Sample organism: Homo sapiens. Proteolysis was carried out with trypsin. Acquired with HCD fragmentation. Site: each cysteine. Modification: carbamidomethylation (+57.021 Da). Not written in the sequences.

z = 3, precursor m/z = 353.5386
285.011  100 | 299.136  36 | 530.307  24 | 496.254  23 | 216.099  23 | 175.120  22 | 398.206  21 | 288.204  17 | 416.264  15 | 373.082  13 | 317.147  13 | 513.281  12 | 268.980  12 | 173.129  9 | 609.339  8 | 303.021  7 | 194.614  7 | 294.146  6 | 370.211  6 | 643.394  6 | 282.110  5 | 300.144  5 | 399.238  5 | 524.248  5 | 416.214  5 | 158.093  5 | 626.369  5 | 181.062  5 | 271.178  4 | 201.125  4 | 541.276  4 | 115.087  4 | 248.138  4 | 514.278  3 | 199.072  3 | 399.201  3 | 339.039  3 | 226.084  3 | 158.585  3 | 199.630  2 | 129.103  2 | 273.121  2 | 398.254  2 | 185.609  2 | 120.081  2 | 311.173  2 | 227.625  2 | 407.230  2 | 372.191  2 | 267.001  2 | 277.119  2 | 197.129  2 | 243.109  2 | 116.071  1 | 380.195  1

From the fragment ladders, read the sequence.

Precursor record: m/z 353.5386 | charge 3+ | neutral mass 1057.594 Da.

The y series goes from the C-terminus, and its starting value is water plus a proton (19.018):
y1 175.120: +156.102 = R
y2 288.204: +113.084 = L/I
y3 416.264: +128.060 = Q
y4 530.307: +114.043 = N
y5 643.394: +113.087 = L/I
What remains between the final y ion and the whole peptide (MH+)? 415.21 = residues not identified by this step

Starting from a proton (1.007), the b series reads from the N-terminus:
b2 216.099: +215.092 = a mass that would fit N + T, or Q + S
b3 317.147: +101.048 = T
b4 416.214: +99.067 = V

The steps fix <gap 215.092>TVLNQLR, where a mass stands for residues that they leave open. Each L may be isoleucine.

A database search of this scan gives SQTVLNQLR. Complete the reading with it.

215.092: SQ, 215.091 by calculation
Peptide mass: 1057.588 Da (calculated).

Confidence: 0.99
Peak identities:
- 158.093: y1-NH3
- 173.129: TV-CO internal
- 175.120: y1
- 199.072: b2-NH3
- 201.125: TV internal
- 216.099: b2
- 243.109: NQ internal
- 271.178: y2-NH3
- 288.204: y2
- 299.136: b3-H2O
- 317.147: b3
- 398.206: b4-H2O
- 398.254: y3-H2O
- 399.238: y3-NH3
- 416.214: b4
- 416.264: y3
- 513.281: y4-NH3
- 530.307: y4
- 626.369: y5-NH3
- 643.394: y5